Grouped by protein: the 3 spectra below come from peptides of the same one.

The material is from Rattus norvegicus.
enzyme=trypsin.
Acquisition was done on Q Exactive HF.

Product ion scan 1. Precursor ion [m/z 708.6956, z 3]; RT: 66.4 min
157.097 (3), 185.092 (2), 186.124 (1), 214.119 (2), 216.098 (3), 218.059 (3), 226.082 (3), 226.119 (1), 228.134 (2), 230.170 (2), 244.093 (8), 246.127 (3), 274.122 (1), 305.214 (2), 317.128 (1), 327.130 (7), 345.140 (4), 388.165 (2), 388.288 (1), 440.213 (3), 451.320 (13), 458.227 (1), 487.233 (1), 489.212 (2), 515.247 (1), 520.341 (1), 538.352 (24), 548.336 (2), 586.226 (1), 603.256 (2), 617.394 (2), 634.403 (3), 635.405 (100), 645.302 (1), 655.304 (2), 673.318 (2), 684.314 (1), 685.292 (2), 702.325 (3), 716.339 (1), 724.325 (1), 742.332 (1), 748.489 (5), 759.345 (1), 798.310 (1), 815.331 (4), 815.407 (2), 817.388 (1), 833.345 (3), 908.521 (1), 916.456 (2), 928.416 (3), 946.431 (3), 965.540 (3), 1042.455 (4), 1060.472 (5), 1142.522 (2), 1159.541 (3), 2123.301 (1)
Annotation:
internal VG 157.097
internal PS 185.092
internal NV-CO 186.124
internal NV 214.119
a2 216.098
internal GC[Carbamidomethyl] 218.059
b2-H2O 226.082
internal LN 228.134
b2 244.093
internal C[Carbamidomethyl]L-CO 246.127
internal C[Carbamidomethyl]L 274.122
intact tag 305.214
internal VGC[Carbamidomethyl] 317.128
b3-H2O 327.130
b3 345.140
internal C[Carbamidomethyl]LN 388.165
b4-H2O 440.213
y1 451.320
b4 458.227
internal C[Carbamidomethyl]LNV 487.233
internal TC[Carbamidomethyl]LN 489.212
b5 515.247
y2-H2O 520.341
y2 538.352
y3-H2O 617.394
y3 635.405
b7-H2O 655.304
b7 673.318
y4 748.489
b8-H2O 815.331
b8 833.345
y5 908.521
b9-H2O 928.416
b9 946.431
y6 965.540
b10-H2O 1042.455
b10 1060.472
b11-NH3 1142.522
b11 1159.541
Shortlist:
1) NETLGGTC[Carbamidomethyl]LNVGC[Carbamidomethyl]IPSK[TMTpro] (99%)

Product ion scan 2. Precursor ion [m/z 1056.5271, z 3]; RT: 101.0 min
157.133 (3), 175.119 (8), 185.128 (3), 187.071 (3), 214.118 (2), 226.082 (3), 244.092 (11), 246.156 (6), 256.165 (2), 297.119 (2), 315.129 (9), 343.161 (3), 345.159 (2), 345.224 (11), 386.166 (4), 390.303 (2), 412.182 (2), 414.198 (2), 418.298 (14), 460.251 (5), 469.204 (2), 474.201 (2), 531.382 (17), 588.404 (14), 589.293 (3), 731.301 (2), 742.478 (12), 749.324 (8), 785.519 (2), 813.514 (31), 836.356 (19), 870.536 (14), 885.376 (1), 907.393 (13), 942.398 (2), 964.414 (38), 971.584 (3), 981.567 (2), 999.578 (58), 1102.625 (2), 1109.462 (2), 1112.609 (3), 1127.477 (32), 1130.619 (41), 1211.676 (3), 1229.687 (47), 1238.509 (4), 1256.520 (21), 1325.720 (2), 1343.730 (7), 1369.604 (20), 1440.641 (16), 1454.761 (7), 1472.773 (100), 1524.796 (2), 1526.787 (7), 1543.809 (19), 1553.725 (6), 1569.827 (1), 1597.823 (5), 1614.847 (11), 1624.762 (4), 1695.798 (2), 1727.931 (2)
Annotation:
internal AL-CO 157.133
y1 175.119
internal AL 185.128
internal GE 187.071
internal VN 214.118
internal NE-H2O 226.082
internal NE 244.092
y2 246.156
internal AAL 256.165
internal NEA-H2O 297.119
internal NEA 315.129
internal VNE 343.161
internal MVN 345.159
y3 345.224
internal NEAA 386.166
a1 390.303
internal PGAGE 412.182
internal VNEA 414.198
b1 418.298
y4 460.251
y9-NH3^2+ 474.201
b2 531.382
b3 588.404
y5 589.293
b5 742.478
y6 749.324
a6 785.519
b6 813.514
y7 836.356
b7 870.536
y8 907.393
y9 964.414
a8 971.584
b8-H2O 981.567
b8 999.578
a9 1102.625
y10-H2O 1109.462
b9-H2O 1112.609
y10 1127.477
b9 1130.619
b10-H2O 1211.676
b10 1229.687
y11-H2O 1238.509
y11 1256.520
b11-H2O 1325.720
b11 1343.730
y12 1369.604
y13 1440.641
b12-H2O 1454.761
b12 1472.773
b13-NH3 1526.787
b13 1543.809
y14 1553.725
b14-NH3 1597.823
b14 1614.847
y15 1624.762
y16 1695.798
b15 1727.931
Shortlist:
1) [TMTpro]-ILGPGAGEMVNEAALALEYGASC[Carbamidomethyl]EDVAR (99%)

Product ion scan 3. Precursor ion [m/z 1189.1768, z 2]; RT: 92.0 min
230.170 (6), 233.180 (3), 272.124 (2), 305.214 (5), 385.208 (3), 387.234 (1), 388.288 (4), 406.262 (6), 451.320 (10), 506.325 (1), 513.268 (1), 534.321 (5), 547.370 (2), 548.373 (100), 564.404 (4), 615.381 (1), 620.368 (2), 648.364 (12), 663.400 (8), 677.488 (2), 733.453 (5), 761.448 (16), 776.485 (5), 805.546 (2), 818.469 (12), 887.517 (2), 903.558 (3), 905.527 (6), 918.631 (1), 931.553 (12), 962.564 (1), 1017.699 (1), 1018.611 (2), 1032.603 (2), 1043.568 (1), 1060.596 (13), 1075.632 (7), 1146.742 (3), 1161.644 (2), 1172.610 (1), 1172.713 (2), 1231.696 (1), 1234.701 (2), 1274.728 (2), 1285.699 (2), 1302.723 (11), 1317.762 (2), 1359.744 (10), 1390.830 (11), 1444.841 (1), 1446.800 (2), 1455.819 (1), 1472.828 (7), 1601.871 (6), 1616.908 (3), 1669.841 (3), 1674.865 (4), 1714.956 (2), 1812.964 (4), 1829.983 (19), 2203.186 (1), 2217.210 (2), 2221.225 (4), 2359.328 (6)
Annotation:
intact tag 305.214
b1 406.262
y1 451.320
a2 506.325
b2 534.321
y2 548.373
a3 620.368
b3 648.364
y3 663.400
a4 733.453
b4 761.448
y4 776.485
b5 818.469
y5-H2O 887.517
a6 903.558
y5 905.527
b6 931.553
y6 1018.611
a7 1032.603
b7-NH3 1043.568
b7 1060.596
y7 1075.632
b8-NH3 1172.610
a9 1274.728
b9-NH3 1285.699
b9 1302.723
y9 1317.762
b10 1359.744
a11 1444.841
y10 1446.800
b11 1472.828
b12 1601.871
y12 1616.908
b13 1714.956
b14-NH3 1812.964
b14 1829.983
Shortlist:
1) [TMTpro]-TQNLGLEELGIELDPK[TMTpro] (99%)

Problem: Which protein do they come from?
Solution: Dihydrolipoyl dehydrogenase, mitochondrial (Dld, Q6P6R2).

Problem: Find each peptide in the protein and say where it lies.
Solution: NETLGGTCLNVGCIPSK (73-89), TQNLGLEELGIELDPK (319-334), ILGPGAGEMVNEAALALEYGASCEDVAR (455-482).

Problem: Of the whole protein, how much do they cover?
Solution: Residues covered: 61; residues in the protein: 509; coverage: 12%.